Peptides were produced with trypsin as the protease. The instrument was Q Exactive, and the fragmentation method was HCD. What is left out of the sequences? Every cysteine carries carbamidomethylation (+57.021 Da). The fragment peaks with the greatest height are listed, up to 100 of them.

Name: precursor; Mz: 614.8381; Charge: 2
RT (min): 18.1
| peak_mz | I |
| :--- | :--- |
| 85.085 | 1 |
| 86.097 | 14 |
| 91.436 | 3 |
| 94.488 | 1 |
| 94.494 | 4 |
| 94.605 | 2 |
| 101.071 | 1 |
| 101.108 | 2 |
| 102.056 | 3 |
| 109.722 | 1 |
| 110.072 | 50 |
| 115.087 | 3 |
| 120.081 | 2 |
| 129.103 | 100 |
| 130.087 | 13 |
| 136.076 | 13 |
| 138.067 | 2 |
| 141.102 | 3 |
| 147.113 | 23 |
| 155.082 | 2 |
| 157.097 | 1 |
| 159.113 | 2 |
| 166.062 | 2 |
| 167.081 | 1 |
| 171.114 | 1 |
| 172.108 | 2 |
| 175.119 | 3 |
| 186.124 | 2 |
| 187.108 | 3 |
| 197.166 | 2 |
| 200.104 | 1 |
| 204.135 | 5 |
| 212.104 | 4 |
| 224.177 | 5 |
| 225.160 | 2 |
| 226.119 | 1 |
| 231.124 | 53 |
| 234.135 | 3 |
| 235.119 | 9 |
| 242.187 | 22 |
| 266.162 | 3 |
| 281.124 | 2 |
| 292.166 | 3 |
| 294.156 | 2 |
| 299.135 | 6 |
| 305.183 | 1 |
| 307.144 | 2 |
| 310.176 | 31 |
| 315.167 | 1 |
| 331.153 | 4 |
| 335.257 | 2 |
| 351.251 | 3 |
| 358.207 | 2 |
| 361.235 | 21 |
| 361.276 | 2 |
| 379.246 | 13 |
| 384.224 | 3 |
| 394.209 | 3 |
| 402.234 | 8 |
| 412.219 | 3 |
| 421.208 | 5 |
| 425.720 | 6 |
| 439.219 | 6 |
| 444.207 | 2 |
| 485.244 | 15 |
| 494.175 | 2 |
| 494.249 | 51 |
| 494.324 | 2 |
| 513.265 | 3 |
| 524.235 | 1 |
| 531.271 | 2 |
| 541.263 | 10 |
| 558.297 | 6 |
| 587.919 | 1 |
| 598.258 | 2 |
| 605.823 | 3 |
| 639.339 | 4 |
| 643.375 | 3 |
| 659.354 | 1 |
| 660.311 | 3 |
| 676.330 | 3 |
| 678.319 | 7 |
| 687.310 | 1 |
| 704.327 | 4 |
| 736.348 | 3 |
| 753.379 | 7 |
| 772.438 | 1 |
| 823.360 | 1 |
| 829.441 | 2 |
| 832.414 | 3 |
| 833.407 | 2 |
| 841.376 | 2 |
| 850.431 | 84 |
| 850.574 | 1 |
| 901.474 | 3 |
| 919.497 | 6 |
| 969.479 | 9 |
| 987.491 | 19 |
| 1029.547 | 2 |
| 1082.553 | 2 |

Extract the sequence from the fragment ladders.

The precursor appears at m/z 614.8381 with charge 2+; its neutral mass is 1227.662 Da.

y series, reading in from the C-terminus, initial value water plus a proton (19.018):
y1 147.113: +128.095 = K
y2 310.176: +163.063 = Y
y3 439.219: +129.043 = E
y5 639.339: +200.120 = possibly L/I + S, or T + V
y6 753.379: +114.040 = N
y7 850.431: +97.052 = P
y8 987.491: +137.060 = H
Step from the last y ion to MH+: 241.18 = possibly K + L/I

The b-ion series, read from the N-terminus, with a start of 1.007 (one proton):
b2 242.187: +241.180 = possibly K + L/I
b3 379.246: +137.059 = H
b(n) 919.497: +540.251 = a gap of unknown composition
Difference between MH+ less water and the last b ion: 291.16 = possibly K + Y

From these steps alone: {241.180}HPN{200.120}EYK.

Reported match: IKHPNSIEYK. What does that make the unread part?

IK weighs 241.179, for the gap of 241.180.
SI weighs 200.116, for the gap of 200.120.
The peptide's calculated mass is 1227.661 Da.

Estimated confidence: very high
Peak labels: 129.10 (y1-H2O), 850.43 (y7), 494.25 (y8^2), 110.07 (immonium H), 310.18 (y2), 147.11 (y1), 242.19 (b2), 361.24 (b3-H2O), 987.49 (y8), 485.24 (y8-H2O^2), 86.10 (immonium L/I), 136.08 (immonium Y), 130.09 (y1-NH3), 379.25 (b3), 541.26 (int. PNSIE), 235.12 (int. HP), 969.48 (y8-H2O), 753.38 (y6), 558.30 (y9^2), 439.22 (y3), 425.72 (y7^2), 299.14 (int. PNS), 919.50 (b8), 421.21 (y3-H2O), 224.18 (b2-H2O), 212.10 (int. PN), 704.33 (int. PNSIEY), 639.34 (y5), 102.06 (immonium E), 412.22 (int. PNSI), 736.35 (y6-NH3), 832.41 (y7-H2O), 351.25 (a3), 266.16 (int. KH), 292.17 (y2-H2O), 833.41 (y7-NH3), 225.16 (b2-NH3), 444.21 (int. NSIE), 101.11 (immonium K), 281.12 (int. PNS-H2O), 315.17 (int. NSI)